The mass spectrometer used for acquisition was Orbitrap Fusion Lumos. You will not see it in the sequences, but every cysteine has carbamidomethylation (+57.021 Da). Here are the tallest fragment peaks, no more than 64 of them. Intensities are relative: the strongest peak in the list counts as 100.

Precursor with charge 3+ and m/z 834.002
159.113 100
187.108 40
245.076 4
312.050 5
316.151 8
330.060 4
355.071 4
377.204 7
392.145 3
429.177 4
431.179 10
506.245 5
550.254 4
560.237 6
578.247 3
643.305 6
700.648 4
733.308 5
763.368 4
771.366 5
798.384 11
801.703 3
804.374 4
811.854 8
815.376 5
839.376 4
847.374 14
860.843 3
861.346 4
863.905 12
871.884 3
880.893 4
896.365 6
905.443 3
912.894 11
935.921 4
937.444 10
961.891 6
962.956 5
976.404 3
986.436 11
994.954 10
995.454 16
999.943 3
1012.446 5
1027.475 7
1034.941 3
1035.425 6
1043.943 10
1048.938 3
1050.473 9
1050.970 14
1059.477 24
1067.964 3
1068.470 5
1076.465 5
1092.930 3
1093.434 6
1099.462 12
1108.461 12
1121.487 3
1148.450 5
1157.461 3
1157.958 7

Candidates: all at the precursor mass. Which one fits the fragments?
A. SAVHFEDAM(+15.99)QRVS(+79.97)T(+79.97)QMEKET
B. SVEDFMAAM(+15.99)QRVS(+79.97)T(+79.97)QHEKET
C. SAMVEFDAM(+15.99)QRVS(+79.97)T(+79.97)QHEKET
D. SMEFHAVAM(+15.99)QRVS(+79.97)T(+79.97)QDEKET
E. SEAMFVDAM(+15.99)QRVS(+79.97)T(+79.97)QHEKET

Answer: B
A count of matched b and y ions gives 3 for A, 14 for B, 5 for C, 3 for D and 5 for E.

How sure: 0.99
Assigned peaks: [(159.113, "a2"), (187.108, "b2"), (245.076, "ED internal"), (316.151, "b3"), (377.204, "y3"), (392.145, "EDF internal"), (431.179, "b4"), (506.245, "y4"), (550.254, "a5"), (560.237, "b5-H2O"), (578.247, "b5"), (643.305, "y5"), (771.366, "y6"), (811.854, "y13-H3PO4++"), (847.374, "y14-H3PO4++"), (860.843, "y13++"), (861.346, "y13++ iso1"), (896.365, "y14++"), (912.894, "y15-H3PO4++"), (961.891, "y15++"), (986.436, "y16-H3PO4++"), (1035.425, "y16++"), (1043.943, "y17-H3PO4++"), (1092.930, "y17++"), (1093.434, "y17++ iso1"), (1148.450, "y18-H2O++"), (1157.461, "y18++"), (1157.958, "y18++ iso1")]